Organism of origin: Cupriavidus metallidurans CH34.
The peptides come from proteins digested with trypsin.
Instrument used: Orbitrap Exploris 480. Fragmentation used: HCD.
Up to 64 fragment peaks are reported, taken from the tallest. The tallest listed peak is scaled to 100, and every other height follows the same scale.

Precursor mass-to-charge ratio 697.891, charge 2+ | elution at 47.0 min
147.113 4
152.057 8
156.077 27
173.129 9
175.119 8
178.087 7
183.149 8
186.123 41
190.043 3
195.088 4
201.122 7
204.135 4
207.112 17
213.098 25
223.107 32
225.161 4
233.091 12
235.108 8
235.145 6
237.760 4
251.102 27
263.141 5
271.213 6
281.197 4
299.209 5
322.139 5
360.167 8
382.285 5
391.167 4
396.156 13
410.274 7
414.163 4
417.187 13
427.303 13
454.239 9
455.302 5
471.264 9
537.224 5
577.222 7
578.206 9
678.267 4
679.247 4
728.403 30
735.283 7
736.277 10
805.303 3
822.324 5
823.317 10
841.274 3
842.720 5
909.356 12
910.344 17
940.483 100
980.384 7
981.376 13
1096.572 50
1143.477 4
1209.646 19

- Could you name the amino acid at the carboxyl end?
  Residue: arginine (R).

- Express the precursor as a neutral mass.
  First m/z − 1.00728, then × 2: 1393.767 Da.

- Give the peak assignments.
  175.119 y1
471.264 y4
728.403 y7
940.483 y9
1096.572 y11
1209.646 y12
299.209 b2
455.302 b4
454.239 y4-NH3
281.197 b2-H2O
271.213 a2
427.303 a4

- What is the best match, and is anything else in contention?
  {"K(+57.02)IGVPDASVPQAR": 0.85}

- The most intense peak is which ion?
  m/z 940.483: y9, the last 9 residues (PDASVPQAR), charge 1+.

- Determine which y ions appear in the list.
  y1, y4, y7, y9, y11 and y12.

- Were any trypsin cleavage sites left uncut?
  None.